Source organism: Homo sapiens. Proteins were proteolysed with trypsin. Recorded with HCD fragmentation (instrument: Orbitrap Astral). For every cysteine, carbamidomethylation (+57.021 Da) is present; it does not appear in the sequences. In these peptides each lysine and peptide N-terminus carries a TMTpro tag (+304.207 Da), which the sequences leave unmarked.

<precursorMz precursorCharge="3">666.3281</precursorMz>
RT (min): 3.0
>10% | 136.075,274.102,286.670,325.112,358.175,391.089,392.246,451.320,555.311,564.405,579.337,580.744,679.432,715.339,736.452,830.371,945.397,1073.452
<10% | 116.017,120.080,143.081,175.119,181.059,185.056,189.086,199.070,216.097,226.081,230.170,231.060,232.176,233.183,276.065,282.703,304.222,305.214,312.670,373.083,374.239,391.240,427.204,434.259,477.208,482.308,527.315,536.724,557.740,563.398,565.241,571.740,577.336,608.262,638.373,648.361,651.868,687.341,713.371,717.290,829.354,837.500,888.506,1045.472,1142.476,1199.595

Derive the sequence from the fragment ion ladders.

Converting the precursor at m/z 666.3281 (3+) to neutral mass gives 1995.962 Da.

Reading the y ions from the C-terminus, with water plus a proton (19.018) as the start:
y1 451.320: +432.302 = K(+304.21)
y2 564.405: +113.085 = L/I
y3 679.432: +115.027 = D
y4 736.452: +57.020 = G
y5 837.500: +101.048 = T
From the end of the y ladder to the whole peptide (MH+): 1159.47 = residues not identified by this step

b series | from N-terminus | start H+ (1.007):
b1 392.246: +391.239 = S with the terminal +304.21
b2 555.311: +163.065 = Y
b3 715.339: +160.028 = C(+57.02)
b4 830.371: +115.032 = a gap consistent with D
b5 945.397: +115.026 = D
b6 1073.452: +128.055 = Q

Across the two ladders, b 1073.452 to the complement of y 837.500: 87.03 = S

From these steps alone: SYC[gap 115.032]DQSTGDLK. Mass does not tell L from I, so L stands for either.

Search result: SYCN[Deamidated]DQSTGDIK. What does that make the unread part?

115.032: N[Deamidated], 115.027 by calculation
Whole peptide: calculated 1995.970 Da, measured 1995.962.

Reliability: almost certain, 99%
Peaks accounted for: 136.075 is immonium Y, 189.086 is int. ST, 216.097 is int. QS, 231.060 is int. N[Deamidated]D, 274.102 is int. TGD, 276.065 is int. CN[Deamidated], 282.703 is y2++, 305.214 is whole tag, 391.089 is int. CN[Deamidated]D, 392.246 is b1, 451.320 is y1, 527.315 is a2, 555.311 is b2, 564.405 is y2, 679.432 is y3, 687.341 is a3, 715.339 is b3, 736.452 is y4, 830.371 is b4, 837.500 is y5, 945.397 is b5, 1073.452 is b6, 1142.476 is b7-H2O